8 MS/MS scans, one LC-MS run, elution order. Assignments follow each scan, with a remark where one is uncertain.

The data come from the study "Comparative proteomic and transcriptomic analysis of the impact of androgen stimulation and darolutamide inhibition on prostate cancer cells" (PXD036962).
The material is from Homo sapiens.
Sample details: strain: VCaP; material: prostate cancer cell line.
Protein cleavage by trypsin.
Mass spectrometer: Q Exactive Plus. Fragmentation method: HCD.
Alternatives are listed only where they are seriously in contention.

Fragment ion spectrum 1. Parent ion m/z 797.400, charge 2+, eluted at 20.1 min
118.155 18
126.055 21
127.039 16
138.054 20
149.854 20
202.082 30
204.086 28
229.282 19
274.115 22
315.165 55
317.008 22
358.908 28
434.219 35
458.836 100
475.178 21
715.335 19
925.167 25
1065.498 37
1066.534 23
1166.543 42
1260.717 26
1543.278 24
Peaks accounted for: 434.22 is y4+ | 1065.50 is y9+ | 1166.54 is y10+ +T | 202.08 is b2+ +NS | 315.17 is b3+ +L | 715.34 is b13-H2O++
Shortlist:
1. NSLITHQQTHTGEK: 0.90
Intensity explained: 34%; Taxon: Homo sapiens; Neutral mass: 1592.785 Da; Order not fixed by the main ion series: N1-S2, H6-H10, T11-K14

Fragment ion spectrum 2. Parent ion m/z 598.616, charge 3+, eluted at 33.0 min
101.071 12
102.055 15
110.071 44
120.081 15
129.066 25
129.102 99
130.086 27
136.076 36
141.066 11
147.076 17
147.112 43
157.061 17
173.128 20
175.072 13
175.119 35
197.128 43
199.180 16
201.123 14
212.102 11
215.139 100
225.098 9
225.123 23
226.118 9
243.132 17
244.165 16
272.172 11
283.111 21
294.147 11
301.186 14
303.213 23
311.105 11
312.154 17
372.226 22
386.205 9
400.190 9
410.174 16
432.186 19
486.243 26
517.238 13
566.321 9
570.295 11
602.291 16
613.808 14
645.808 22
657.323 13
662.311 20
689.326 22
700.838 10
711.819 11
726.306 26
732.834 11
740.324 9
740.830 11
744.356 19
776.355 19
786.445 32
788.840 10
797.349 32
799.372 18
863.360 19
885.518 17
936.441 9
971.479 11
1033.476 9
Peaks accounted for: 147.11 is y1+ +K | 294.15 is y2+ +M(+15.99) | 726.31 is y7+ | 863.36 is y8+ +H | 432.19 is y8++ | 1033.48 is y10+ +GL | 517.24 is y10++ | 602.29 is y12++ +GL | 645.81 is y13++ +S | 689.33 is y14++ +S | 732.83 is y15++ +S | 776.36 is y16++ +S | 243.13 is b2+ +EL | 129.10 is y1-H2O+ | 130.09 is y1-NH3+ | 662.31 is y7-CH4SO+ | 799.37 is y8-CH4SO+ | 400.19 is y8-CH4SO++ | 570.30 is y12-CH4SO++ | 613.81 is y13-CH4SO++ | 657.32 is y14-CH4SO++ | 700.84 is y15-CH4SO++ | 744.36 is y16-CH4SO++ | 225.12 is b2-H2O+ | 312.15 is b3-H2O+ | 102.06 is a1+ | 215.14 is a2+ | 110.07 is imm. H
Shortlist:
1. ELSSSSGLGLHGSSSNM(+15.99)K: 0.99
Intensity explained: 52%; Taxon: Homo sapiens; Neutral mass: 1792.826 Da; Order not fixed by the main ion series: E1-L2, G7-L8, G9-L10, G12-N16

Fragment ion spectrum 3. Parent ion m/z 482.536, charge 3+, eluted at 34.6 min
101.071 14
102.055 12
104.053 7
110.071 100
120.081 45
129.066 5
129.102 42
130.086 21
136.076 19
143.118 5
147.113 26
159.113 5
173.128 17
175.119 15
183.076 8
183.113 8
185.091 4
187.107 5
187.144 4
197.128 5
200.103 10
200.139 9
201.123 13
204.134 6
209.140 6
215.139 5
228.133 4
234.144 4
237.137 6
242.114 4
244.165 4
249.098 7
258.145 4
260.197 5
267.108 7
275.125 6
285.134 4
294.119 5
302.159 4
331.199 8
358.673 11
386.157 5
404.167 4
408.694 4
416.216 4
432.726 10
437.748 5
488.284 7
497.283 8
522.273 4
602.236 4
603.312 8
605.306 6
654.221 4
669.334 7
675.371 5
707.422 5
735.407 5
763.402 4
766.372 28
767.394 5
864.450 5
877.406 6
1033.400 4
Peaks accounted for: none made
Shortlist: no peptide assigned
Neutral mass: 1444.586 Da

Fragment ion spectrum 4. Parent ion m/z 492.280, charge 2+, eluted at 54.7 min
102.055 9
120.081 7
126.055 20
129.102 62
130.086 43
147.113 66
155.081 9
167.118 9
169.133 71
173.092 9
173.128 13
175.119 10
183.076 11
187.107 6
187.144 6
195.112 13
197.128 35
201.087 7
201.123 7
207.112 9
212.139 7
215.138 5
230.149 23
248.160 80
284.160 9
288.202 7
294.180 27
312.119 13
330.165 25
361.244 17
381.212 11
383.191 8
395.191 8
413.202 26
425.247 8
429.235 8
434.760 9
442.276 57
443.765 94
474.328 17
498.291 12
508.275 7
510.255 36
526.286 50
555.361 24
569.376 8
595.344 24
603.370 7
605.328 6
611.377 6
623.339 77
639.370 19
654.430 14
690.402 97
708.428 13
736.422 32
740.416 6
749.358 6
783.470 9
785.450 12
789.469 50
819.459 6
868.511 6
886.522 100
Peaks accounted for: 175.12 is y1+ +R | 288.20 is y2+ +L | 442.28 is y4+ +PG | 555.36 is y5+ +L | 654.43 is y6+ +V | 783.47 is y7+ +E | 201.09 is b2+ +EA | 425.25 is y4-NH3+ | 183.08 is b2-H2O+ | 312.12 is b3-H2O+ | 102.06 is a1+ | 173.09 is a2+
Shortlist:
1. EAEVLPGLR: 0.90
Intensity explained: 12%; Taxon: Homo sapiens; Neutral mass: 982.545 Da; Order not fixed by the main ion series: E1-A2, P6-G7

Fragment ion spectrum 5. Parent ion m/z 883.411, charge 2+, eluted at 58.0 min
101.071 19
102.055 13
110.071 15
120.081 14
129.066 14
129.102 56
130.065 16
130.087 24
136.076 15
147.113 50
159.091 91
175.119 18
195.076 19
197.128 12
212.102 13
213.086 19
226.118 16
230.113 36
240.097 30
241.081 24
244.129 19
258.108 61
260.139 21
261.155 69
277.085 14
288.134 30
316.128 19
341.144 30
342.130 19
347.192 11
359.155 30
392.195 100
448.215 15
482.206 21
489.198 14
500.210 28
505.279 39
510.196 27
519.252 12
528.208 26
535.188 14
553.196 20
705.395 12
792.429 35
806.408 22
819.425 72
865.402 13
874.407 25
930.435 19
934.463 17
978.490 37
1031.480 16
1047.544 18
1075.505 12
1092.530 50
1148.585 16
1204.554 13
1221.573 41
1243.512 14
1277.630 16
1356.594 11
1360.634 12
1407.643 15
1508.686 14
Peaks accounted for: 147.11 is y1+ +K | 261.16 is y2+ +N | 392.20 is y3+ +M | 505.28 is y4+ +I | 705.40 is y6+ +SL | 792.43 is y7+ +S | 978.49 is y9+ +GE | 1092.53 is y10+ +N | 1221.57 is y11+ +E | 1407.64 is y12+ +W | 258.11 is b2+ +QE | 359.16 is b3+ +T | 129.10 is y1-H2O+ | 130.09 is y1-NH3+ | 244.13 is y2-NH3+ | 1075.51 is y10-NH3+ | 1204.55 is y11-NH3+ | 240.10 is b2-H2O+ | 241.08 is b2-NH3+ | 341.14 is b3-H2O+ | 342.13 is b3-NH3+ | 528.21 is b4-NH3+ | 1243.51 is b11-H2O+ | 1356.59 is b12-H2O+ | 101.07 is a1+ | 230.11 is a2+ | 874.41 is parent-H2O++ | 260.14 is internal TW-CO | 288.13 is internal TW | 316.13 is internal WE | 102.06 is imm. E | 159.09 is imm. W
Shortlist:
1. QETWENGESSLIMNK: 0.99
Intensity explained: 65%; Taxon: Homo sapiens; Neutral mass: 1764.807 Da; Order not fixed by the main ion series: Q1-E2, G7-E8, S10-L11

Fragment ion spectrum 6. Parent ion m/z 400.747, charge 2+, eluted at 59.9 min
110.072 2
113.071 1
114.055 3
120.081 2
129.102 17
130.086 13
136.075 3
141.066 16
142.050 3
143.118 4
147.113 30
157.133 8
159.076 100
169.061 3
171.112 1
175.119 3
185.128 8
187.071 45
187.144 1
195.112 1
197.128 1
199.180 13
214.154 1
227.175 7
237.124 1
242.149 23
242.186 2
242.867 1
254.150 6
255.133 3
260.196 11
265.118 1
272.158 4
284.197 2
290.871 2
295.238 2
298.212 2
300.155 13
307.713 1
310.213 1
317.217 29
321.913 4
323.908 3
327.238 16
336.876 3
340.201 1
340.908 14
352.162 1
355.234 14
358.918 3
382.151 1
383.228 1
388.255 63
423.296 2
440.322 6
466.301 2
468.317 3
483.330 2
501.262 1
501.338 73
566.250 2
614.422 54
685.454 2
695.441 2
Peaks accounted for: 147.11 is y1+ +K | 260.20 is y2+ +L | 317.22 is y3+ +G | 388.26 is y4+ +A | 501.34 is y5+ +L | 614.42 is y6+ +L | 307.71 is y6++ | 685.45 is y7+ +A | 187.07 is b2+ +DA | 300.16 is b3+ +L | 129.10 is y1-H2O+ | 130.09 is y1-NH3+ | 242.19 is y2-H2O+ | 169.06 is b2-H2O+ | 159.08 is a2+ | 272.16 is a3+ | 143.12 is internal GL-CO | 157.13 is internal AL-CO | 171.11 is internal GL | 185.13 is internal AL | 199.18 is internal LL-CO | 227.18 is internal LL | 242.15 is internal LAG | 298.21 is internal ALL | 355.23 is internal LLAG
Shortlist:
1. DALLAGLK: 0.99
Intensity explained: 81%; Taxon: Homo sapiens; Neutral mass: 799.479 Da; Order not fixed by the main ion series: none

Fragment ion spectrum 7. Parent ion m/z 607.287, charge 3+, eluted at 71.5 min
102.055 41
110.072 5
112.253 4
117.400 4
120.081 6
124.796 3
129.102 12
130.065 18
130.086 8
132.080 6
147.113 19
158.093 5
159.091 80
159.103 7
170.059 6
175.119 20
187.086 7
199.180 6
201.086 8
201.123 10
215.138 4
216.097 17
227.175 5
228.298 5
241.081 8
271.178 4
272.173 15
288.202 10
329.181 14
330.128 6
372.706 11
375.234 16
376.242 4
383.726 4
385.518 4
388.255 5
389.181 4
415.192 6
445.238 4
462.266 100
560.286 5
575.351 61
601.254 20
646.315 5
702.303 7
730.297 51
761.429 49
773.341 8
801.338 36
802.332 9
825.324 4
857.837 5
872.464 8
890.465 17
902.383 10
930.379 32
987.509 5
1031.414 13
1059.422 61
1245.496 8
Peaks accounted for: 175.12 is y1+ +R | 288.20 is y2+ +L | 375.23 is y3+ +S | 462.27 is y4+ +S | 575.35 is y5+ +L | 761.43 is y6+ +W | 890.47 is y7+ +E | 415.19 is b3+ +REE | 601.25 is b5+ +GE | 730.30 is b6+ +E | 801.34 is b7+ +A | 930.38 is b8+ +E | 1059.42 is b9+ +E | 1245.50 is b10+ +W | 158.09 is y1-NH3+ | 271.18 is y2-NH3+ | 445.24 is y4-NH3+ | 372.71 is y6-NH3++ | 872.46 is y7-H2O+ | 702.30 is a6+ | 773.34 is a7+ | 902.38 is a8+ | 201.09 is internal EA | 201.12 is internal LS | 330.13 is internal EEA | 102.06 is imm. E | 159.09 is imm. W
Shortlist:
1. REEGEEAEEWLSSLR: 0.99
Intensity explained: 74%; Taxon: Homo sapiens; Neutral mass: 1818.839 Da; Order not fixed by the main ion series: R1-E3, G4-E5

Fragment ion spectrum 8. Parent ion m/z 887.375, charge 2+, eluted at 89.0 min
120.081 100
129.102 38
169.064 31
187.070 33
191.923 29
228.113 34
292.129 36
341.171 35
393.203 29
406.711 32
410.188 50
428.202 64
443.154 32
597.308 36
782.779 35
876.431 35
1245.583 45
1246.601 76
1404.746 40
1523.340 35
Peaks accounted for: none made
Shortlist: unidentified
Neutral mass: 1772.735 Da